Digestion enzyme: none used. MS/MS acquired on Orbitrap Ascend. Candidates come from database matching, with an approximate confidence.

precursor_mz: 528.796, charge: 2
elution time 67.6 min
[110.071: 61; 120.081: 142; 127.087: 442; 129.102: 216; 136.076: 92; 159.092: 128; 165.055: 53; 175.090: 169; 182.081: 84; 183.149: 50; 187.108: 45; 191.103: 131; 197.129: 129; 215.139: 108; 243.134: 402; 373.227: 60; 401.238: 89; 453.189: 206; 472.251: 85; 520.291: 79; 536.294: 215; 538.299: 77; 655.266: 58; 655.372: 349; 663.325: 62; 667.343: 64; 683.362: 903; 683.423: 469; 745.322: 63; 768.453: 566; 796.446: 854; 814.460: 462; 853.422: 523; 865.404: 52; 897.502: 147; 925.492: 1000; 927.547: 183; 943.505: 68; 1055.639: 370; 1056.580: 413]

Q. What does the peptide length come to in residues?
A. It contains 8 residues.

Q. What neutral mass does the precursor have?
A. Result 1055.577 Da; calc: (m/z − 1.00728) × 2.

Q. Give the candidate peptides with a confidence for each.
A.
  IERHFIEI (confidence 99%)

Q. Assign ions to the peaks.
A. 110.07 imm H; 120.08 imm F; 215.14 a2; 243.13 b2; 472.25 y7++; 536.29 b4; 655.37 a5; 683.36 b5; 768.45 a6; 796.45 b6; 814.46 y6; 925.49 b7; 943.51 y7; 1056.58 p
Likely also present: AMWEHPITA/2 at m/z 528.25, with 191.10 y2; 401.24 y4; 538.30 y5; 655.27 b5; 667.34 y6; 853.42 y7; 865.40 b7